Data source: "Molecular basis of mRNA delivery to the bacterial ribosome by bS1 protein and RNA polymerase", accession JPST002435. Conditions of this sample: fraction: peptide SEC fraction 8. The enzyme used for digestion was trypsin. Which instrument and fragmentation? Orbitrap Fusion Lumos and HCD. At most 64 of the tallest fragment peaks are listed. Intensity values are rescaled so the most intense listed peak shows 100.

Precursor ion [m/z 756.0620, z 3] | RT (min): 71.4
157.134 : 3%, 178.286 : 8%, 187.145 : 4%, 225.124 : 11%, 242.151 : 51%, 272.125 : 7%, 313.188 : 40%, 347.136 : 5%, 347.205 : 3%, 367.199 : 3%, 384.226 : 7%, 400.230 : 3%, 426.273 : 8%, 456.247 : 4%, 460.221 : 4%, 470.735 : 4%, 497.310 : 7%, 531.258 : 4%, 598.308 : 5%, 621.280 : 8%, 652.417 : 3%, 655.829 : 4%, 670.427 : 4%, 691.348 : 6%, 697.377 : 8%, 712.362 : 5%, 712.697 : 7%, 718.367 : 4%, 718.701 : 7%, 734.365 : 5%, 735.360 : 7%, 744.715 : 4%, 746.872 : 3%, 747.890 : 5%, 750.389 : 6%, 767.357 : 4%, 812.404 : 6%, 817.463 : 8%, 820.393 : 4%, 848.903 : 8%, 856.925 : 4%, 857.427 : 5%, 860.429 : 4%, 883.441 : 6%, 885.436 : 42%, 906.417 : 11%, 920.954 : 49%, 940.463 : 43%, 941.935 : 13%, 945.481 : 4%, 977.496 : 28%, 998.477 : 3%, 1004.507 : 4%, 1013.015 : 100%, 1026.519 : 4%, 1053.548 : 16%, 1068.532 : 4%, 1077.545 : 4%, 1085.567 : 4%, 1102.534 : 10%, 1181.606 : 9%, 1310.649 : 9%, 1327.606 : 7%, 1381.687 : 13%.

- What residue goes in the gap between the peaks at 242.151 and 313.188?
  The residue matching the gap of 71.037 is alanine (A), residue mass 71.037.

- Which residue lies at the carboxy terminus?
  R, arginine.

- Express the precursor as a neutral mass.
  2265.164 Da, from (m/z − 1.00728) × 3.

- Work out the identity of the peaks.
  347.205 [y3], 598.308 [y5], 697.377 [y6], 812.404 [y7], 883.441 [y8], 940.463 [y9], 470.735 [y9(2+)], 1053.548 [y10], 1181.606 [y11], 1310.649 [y12], 655.829 [y12(2+)], 1381.687 [y13], 691.348 [y13(2+)], 747.890 [y14(2+)], 856.925 [y15(2+)], 885.436 [y16(2+)], 920.954 [y17(2+)], 977.496 [y18(2+)], 1013.015 [y19(2+)], 718.367 [y20(3+)], 242.151 [b2], 313.188 [b3], 426.273 [b4], 497.310 [b5], 1085.567 [b10], 1004.507 [y19-17(2+)], 225.124 [b2-17], 1068.532 [b10-17], 750.389 [precursor-17(3+)], 347.136 [AGW(diox) internal], 384.226 [QALA internal], 460.221 [LAGW(diox) internal], 718.701 [y20(3+) isotope], 857.427 [y15(2+) isotope]

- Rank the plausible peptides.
  IQALAGW(diox)IAEQIGADVNHATR
Assignment confidence: 0.90